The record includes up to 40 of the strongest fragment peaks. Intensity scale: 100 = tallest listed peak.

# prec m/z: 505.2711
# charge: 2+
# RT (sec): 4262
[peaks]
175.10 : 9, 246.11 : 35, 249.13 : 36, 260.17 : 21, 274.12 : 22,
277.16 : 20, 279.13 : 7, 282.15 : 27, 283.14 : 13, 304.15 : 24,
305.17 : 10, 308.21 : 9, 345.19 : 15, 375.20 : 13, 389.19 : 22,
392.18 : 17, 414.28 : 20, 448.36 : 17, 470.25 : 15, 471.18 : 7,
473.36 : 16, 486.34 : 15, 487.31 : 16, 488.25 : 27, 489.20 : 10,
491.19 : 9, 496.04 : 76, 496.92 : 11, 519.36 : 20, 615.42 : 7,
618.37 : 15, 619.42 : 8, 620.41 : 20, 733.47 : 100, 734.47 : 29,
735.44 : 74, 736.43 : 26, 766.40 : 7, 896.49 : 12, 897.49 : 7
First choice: IYDVAGFPK
Assignment confidence: 99%
Mods: none
Calculated mass: 1008.5280 Da
Matched intensity: 47%
Bond coverage: 6 of 8
Taxon: Thermaerobacillus caldiproteolyticus
Order taken from the database: G6-F7, P8-K9
Peak annotations: 448.36 -> y4 | 519.36 -> y5 | 618.37 -> y6 | 733.47 -> y7 | 896.49 -> y8 | 277.16 -> b2 | 392.18 -> b3 | 491.19 -> b4 | 766.40 -> b7 | 473.36 -> b4-H2O | 249.13 -> a2 | 260.17 -> y5++ or b2-NH3 | 496.04 -> precursor-H2O++ | 734.47 -> y7 isotope | 897.49 -> y8 isotope

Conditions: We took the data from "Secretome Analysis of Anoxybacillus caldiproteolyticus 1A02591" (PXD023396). Organism of origin: Thermaerobacillus caldiproteolyticus. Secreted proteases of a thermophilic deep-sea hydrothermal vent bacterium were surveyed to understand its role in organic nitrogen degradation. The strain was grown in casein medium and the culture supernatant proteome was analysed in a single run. Sample conditions: strain: 1A02591; material: culture supernatant (secretome); medium: casein medium (0.3% casein, 0.2% yeast extract, artificial seawater, pH 7.5); time: 12 h growth at 55°C; extract: TCA/acetone precipitated proteins, trypsin digest; genome: JAEILW000000000. Protease: trypsin. The mass spectrometer used was LTQ Orbitrap Elite, with CID as the fragmentation method. Fragment masses are of low resolution, good to about 0.5 m/z.